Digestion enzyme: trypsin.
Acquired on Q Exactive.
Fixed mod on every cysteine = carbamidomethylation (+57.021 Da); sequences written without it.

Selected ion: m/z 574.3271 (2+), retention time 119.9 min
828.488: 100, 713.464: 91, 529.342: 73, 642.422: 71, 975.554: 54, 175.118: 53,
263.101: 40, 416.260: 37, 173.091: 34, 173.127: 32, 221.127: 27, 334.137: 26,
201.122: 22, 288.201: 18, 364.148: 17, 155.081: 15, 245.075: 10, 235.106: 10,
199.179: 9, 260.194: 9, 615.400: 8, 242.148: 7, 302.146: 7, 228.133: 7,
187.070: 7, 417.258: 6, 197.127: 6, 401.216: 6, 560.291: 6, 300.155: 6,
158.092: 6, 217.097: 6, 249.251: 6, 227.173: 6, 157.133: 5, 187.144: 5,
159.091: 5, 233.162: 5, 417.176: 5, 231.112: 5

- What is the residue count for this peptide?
  The peptide is 10 residues long.

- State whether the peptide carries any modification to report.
  No modification to report.

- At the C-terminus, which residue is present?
  Arginine [R].

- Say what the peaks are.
  - b2-18, 155.081
- y1-17, 158.092
- b2, 173.091
- y1, 175.118
- int(DA), 187.070
- int(LL-28), 199.179
- int(LL), 227.173
- int(FD-28), 235.106
- int(LQ), 242.148
- int(FD), 263.101
- y2, 288.201
- int(DAL), 300.155
- b3-18, 302.146
- int(FDA), 334.137
- int(TFD), 364.148
- y3, 416.260
- b4-18, 417.176
- y4, 529.342
- y5, 642.422
- y6, 713.464
- y7, 828.488
- y8, 975.554

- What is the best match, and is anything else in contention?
    ATFDALLQLR - 0.99